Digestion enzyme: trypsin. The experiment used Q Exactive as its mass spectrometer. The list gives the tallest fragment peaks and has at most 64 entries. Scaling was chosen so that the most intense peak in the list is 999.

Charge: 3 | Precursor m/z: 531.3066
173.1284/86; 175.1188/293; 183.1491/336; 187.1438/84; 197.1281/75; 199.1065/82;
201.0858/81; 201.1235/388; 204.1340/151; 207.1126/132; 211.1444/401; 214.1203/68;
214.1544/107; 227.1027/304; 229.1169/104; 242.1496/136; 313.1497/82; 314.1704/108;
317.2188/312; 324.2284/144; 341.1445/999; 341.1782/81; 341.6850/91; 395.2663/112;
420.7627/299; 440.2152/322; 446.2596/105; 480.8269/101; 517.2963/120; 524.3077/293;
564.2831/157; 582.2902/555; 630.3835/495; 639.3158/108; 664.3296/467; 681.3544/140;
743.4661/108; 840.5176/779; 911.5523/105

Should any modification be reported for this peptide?
Negative.

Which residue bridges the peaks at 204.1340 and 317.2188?
Delta = 113.0848; match: leucine or isoleucine (L/I) (residue mass 113.0841).

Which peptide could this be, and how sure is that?
QLPENVAPLIAELGK - high, 99%

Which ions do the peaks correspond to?
183.1491 [int(LP-28)], 199.1065 [int(PE-28)], 201.0858 [int(AE)], 204.1340 [y2], 211.1444 [int(LP)], 214.1203 [int(NV)], 214.1544 [a2], 227.1027 [int(PE)], 242.1496 [b2], 314.1704 [int(IAE)], 317.2188 [y3], 324.2284 [int(PLI)], 341.1445 [int(PEN)], 395.2663 [int(APLI)], 420.7627 [y8^2], 440.2152 [int(PENV)], 446.2596 [y4], 517.2963 [y5], 524.3077 [int(PLIAE)], 564.2831 [b5-18], 582.2902 [b5], 630.3835 [y6], 664.3296 [b6-17], 681.3544 [b6], 743.4661 [y7], 840.5176 [y8], 911.5523 [y9]

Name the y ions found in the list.
y2, y3, y4, y5, y6, y7, y8 and y9.

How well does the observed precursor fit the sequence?
From the calculated m/z, 531.3066, an error of -0.1 ppm follows.

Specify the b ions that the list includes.
b2, b5 and b6.

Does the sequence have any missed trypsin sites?
No.